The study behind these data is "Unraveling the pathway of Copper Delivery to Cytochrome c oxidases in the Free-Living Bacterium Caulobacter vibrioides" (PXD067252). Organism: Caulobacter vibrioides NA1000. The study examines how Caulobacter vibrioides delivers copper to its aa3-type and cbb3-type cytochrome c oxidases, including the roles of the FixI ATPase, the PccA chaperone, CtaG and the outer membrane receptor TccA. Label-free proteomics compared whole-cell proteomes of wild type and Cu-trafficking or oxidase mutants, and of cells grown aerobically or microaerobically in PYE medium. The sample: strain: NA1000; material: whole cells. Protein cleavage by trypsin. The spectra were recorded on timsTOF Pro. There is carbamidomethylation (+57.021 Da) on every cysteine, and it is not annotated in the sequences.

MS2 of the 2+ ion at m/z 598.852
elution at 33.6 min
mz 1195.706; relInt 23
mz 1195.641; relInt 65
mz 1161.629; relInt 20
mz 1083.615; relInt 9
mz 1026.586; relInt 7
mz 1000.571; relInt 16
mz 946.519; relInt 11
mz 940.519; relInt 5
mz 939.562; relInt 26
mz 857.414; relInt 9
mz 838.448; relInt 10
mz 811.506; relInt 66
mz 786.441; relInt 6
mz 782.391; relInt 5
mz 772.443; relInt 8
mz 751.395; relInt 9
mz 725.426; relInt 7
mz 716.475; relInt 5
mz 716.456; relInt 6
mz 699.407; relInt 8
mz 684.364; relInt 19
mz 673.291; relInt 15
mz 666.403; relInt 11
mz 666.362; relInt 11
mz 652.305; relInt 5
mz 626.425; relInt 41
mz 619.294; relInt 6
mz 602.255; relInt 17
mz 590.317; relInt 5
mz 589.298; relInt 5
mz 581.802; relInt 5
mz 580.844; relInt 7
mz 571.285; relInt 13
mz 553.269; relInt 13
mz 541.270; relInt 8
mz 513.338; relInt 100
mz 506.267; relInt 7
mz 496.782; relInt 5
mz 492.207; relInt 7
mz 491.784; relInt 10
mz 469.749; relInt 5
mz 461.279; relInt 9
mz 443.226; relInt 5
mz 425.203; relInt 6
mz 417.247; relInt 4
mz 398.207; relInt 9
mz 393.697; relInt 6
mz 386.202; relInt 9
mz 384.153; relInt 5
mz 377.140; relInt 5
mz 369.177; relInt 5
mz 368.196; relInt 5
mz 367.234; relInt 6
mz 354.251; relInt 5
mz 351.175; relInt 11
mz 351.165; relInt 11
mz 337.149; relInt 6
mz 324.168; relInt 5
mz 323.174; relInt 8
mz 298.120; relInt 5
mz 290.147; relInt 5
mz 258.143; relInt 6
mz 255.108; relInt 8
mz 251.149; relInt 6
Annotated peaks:
y5: 513.34
y6: 626.43
y8: 811.51
y9: 939.56
y10: 1026.59
y11: 1083.62
b3: 258.14
b4: 386.20
b5: 443.23
b6: 571.29
b7: 684.36
b9: 838.45
b4-H2O: 368.20
b4-NH3: 369.18
b6-H2O: 553.27
b7-H2O: 666.36
PGLV internal: 367.23
Best match: LGSQGQIPGLVK
Certainty: near certain, 99%
PTMs: none; Molecular formula: C53H93N15O16; Monoisotopic mass: 1195.6925 Da; Explained intensity: 45%; Cleavages seen: 8 of 11; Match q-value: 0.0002; Protein's organism: Caulobacter vibrioides; Termini: one end was not made by the enzyme